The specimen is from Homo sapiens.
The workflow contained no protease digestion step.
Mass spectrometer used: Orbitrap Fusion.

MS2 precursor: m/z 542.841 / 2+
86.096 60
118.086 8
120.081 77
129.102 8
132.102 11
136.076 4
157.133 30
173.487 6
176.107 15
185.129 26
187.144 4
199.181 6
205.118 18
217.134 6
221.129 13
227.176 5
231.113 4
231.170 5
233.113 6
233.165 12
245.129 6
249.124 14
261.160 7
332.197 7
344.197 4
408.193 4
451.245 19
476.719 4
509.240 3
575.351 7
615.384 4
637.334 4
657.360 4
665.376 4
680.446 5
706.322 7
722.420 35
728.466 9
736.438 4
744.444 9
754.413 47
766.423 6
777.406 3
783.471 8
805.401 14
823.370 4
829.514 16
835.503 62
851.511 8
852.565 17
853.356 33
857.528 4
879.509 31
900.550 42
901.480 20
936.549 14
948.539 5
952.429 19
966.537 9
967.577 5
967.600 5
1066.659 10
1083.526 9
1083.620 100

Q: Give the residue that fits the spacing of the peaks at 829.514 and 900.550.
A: The residue matching the gap of 71.036 is alanine (A), residue mass 71.037.

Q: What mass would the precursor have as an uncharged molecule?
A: Take the m/z, subtract 1.00728, multiply what remains by 2, and you get 1083.667 Da.

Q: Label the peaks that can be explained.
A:
- 118.086: y1
- 233.113: y2
- 615.384: y5
- 728.466: y6
- 829.514: y7
- 900.550: y8
- 185.129: b2
- 852.565: b8
- 967.600: b9
- 157.133: a2
- 86.096: Imm-L/I

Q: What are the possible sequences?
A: ALATIRLLDV, 99%
Looks chimeric with: FTIFRTISV (2+, m/z 542.31): y2 205.118, b2 249.124, y5 575.351, b5 665.376, y6 722.420, b6 766.423, y7 835.503, b7 879.509, y8 936.549, b8 966.537